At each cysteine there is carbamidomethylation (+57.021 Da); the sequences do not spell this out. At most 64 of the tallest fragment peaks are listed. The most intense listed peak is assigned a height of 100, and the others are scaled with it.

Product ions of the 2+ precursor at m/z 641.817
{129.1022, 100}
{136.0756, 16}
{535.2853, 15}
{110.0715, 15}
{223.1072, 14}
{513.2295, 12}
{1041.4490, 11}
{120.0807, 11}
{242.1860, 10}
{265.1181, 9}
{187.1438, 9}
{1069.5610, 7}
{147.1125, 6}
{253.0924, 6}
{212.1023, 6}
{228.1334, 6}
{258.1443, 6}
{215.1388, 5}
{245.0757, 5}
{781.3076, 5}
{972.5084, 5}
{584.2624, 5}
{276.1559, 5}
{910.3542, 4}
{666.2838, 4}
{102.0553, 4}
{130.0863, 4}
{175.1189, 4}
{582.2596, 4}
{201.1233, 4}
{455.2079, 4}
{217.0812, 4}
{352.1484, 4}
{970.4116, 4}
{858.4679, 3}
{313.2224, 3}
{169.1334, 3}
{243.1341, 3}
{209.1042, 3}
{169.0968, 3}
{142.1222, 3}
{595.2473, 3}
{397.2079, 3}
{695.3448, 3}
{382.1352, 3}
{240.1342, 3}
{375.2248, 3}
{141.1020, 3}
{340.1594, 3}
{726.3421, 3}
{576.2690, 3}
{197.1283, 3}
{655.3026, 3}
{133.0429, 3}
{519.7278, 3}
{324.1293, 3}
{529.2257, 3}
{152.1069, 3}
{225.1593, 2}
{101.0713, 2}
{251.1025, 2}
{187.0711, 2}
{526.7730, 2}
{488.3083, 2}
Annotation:
m/z 513.2295: y_4
m/z 584.2624: y_5 +A
m/z 655.3026: y_6 +A
m/z 726.3421: y_7 +A
m/z 970.4116: y_9 +DE
m/z 1041.4490: y_10 +A
m/z 242.1860: b_2 +LK
m/z 313.2224: b_3 +A
m/z 576.2690: b_11^2
m/z 243.1341: y_2-H2O
m/z 225.1593: b_2-NH3
m/z 102.0553: immonium E
m/z 110.0715: immonium H
Proposed sequence: LKADEAAAHDEL (99%)
Calculated monoisotopic mass: 1281.6201 Da | Cleavages seen: 7 of 11 | Source protein: peptidylprolyl isomerase (fkbp9, Q6DBZ1) | Protein positions: 553-564 | Precursor neutral mass: 1281.619 Da | Stretches of unproven order: L1-K2, D4-E5, H9-E11
Probable co-eluting peptide: LTPNQNQLVEK (2+, m/z 642.35): y_1 147.1125, b_2 215.1388, y_2 276.1559, y_3 375.2248, y_4 488.3083, y_7 858.4679, y_8 972.5084, y_9 1069.5610

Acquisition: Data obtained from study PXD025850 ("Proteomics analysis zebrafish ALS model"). The sample was obtained from Danio rerio. The sample: material: whole larvae; time: 6 days post fertilization. Enzyme: trypsin. What were the spectra measured on? Q Exactive.